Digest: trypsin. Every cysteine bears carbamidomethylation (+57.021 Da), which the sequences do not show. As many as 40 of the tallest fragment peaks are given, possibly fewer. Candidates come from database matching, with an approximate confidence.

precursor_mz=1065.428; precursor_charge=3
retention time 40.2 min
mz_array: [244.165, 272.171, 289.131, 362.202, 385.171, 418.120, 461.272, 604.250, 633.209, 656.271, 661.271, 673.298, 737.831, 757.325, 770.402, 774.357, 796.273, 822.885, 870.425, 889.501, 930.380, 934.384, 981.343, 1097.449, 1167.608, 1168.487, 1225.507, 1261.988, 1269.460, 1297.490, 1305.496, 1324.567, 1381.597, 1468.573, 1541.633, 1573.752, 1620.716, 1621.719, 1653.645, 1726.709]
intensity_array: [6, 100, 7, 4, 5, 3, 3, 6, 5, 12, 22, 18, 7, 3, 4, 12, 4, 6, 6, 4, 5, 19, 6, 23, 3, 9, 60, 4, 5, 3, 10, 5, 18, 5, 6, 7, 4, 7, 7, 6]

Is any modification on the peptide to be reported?
No modification to report.

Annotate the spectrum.
272.171 (y2+), 289.131 (b2+), 385.171 (internal-PESA), 418.120 (internal-PCC), 604.250 (y5+), 633.209 (internal-PCCSQ), 656.271 (b6-NH3+), 661.271 (y6+), 673.298 (b6+), 757.325 (y7-NH3+), 774.357 (y7+), 796.273 (internal-PCCSQY), 930.380 (b8+), 934.384 (y8+), 1097.449 (y9+), 1168.487 (y10+), 1225.507 (y11+), 1305.496 (b11+), 1324.567 (y12+), 1381.597 (y13+), 1468.573 (b12+), 1541.633 (y14+), 1653.645 (b14+), 1726.709 (y16+)

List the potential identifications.
KCPESAPCCSQYGQCGVGAYCLGGCDPR
Probability correct: 0.99

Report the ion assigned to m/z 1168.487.
For m/z 1168.487, the assignment is y10+: the last 10 residues (AYCLGGCDPR), charge 1+.

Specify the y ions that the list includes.
y2, y5, y6, y7, y8, y9, y10, y11, y12, y13, y14 and y16.